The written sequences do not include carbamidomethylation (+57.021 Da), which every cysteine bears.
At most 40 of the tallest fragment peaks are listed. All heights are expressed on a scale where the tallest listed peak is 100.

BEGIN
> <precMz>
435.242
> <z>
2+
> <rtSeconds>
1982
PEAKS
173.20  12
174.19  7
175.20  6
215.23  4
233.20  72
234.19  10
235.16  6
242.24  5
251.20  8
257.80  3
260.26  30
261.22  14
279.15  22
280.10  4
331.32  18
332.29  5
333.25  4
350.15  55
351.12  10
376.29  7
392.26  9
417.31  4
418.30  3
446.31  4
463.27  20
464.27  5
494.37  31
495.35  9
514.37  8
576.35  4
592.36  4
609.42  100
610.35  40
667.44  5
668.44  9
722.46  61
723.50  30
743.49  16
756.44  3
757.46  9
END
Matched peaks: 260.26 y2, 494.37 y4, 609.42 y5, 756.44 y6, 261.22 b2, 376.29 b3, 463.27 b4, 242.24 y2-H2O, 233.20 a2, 464.27 b4 isotope, 495.35 y4 isotope
Likeliest peptide: LFDSFLK (likely, 75%) or FLDYALK (long shot, 15%)

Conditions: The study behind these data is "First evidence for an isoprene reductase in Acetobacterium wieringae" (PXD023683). An anaerobic enrichment culture dominated by Acetobacterium wieringae (with a minor Comamonas sp.) was grown on H2/bicarbonate with or without isoprene to find proteins involved in isoprene reduction to methylbutene. Label-free comparative metaproteomics of replicate cultures from both conditions was combined with metagenome-assembled genomes. Digest: trypsin. Spectra were acquired by HCD fragmentation; the instrument was Orbitrap Fusion Lumos. Fragment masses are of low resolution, good to about 0.5 m/z.